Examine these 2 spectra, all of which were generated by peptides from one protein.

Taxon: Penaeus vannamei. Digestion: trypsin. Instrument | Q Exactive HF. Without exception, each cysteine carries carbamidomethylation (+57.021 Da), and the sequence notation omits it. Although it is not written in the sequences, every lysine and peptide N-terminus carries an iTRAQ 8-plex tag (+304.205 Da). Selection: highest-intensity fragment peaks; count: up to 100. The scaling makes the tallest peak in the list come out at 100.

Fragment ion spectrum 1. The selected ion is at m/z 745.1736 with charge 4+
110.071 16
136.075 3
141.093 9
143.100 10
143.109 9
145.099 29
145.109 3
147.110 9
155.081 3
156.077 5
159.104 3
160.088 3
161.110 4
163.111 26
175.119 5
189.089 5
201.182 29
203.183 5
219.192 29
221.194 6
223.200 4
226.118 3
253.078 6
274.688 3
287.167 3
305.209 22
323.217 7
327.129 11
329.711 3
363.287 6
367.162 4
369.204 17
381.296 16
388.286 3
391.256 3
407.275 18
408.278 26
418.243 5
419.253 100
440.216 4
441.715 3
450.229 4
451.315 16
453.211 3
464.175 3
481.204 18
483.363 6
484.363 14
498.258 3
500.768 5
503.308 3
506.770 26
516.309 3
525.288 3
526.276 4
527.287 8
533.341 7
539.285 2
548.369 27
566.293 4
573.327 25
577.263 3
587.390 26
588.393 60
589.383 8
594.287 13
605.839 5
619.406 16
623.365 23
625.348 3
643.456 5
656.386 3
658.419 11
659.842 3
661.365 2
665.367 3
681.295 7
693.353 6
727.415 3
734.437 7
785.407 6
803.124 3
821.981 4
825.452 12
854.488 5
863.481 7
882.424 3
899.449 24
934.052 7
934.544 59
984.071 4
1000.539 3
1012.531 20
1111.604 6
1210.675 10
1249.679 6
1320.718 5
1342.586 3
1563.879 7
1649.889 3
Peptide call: NPGPNNLVPQKPLHEDAPK
ID confidence: 90%
Alternatives: none
Fragment assignments: 110.071 -> immonium H, 274.688 -> y2 2+, 305.209 -> whole tag, 391.256 -> a1, 419.253 -> b1, 451.315 -> y1, 500.768 -> y6 2+, 516.309 -> b2, 548.369 -> y2, 573.327 -> b3, 605.839 -> y8 2+, 619.406 -> y3, 623.365 -> y11 3+, 656.386 -> y12 3+, 658.419 -> int PQK, 734.437 -> y4, 821.981 -> y9 2+, 863.481 -> y5, 934.544 -> y11 2+, 984.071 -> y12 2+, 1000.539 -> y6, 1210.675 -> y8

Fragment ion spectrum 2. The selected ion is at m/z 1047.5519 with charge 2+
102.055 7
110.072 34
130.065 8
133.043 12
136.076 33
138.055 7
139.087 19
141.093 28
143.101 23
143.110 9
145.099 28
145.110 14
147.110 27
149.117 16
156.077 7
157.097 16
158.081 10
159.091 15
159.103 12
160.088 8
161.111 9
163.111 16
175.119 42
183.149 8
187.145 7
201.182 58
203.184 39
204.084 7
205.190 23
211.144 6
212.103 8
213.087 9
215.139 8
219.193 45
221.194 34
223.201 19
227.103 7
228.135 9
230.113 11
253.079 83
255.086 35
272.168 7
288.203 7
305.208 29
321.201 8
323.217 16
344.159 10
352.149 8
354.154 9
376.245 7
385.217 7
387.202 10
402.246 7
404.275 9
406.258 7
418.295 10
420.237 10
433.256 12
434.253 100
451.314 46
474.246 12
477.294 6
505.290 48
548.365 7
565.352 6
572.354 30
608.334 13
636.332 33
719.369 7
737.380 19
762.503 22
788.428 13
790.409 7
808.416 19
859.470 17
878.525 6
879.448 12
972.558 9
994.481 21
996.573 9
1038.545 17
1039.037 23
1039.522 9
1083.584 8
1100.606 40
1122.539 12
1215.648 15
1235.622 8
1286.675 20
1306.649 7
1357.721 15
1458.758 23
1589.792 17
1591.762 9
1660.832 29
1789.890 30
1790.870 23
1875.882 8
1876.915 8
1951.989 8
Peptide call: EAMTAADQLASEGINLR
ID confidence: 90%
Alternatives: none
Fragment assignments: 102.055 -> immonium E, 175.119 -> y1, 288.203 -> y2, 385.217 -> y3-NH3, 402.246 -> y3, 406.258 -> a1, 434.253 -> b1, 477.294 -> a2, 505.290 -> b2, 572.354 -> y5, 608.334 -> a3, 636.332 -> b3, 719.369 -> b4-H2O, 737.380 -> b4, 788.428 -> y7, 790.409 -> b5-H2O, 808.416 -> b5, 859.470 -> y8, 879.448 -> b6, 972.558 -> y9, 994.481 -> b7, 1038.545 -> precursor-H2O 2+, 1039.037 -> precursor-NH3 2+, 1083.584 -> y10-NH3, 1100.606 -> y10, 1122.539 -> b8, 1215.648 -> y11, 1235.622 -> b9, 1286.675 -> y12, 1306.649 -> b10, 1357.721 -> y13, 1458.758 -> y14, 1589.792 -> y15, 1660.832 -> y16

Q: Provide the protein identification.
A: transketolase (C7M84_021151, A0A423SA92).

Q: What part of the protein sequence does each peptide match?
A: NPGPNNLVPQKPLHEDAPK (282-300), EAMTAADQLASEGINLR (519-535).

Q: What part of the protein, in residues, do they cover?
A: 36 of 627 amino acid residues (6%).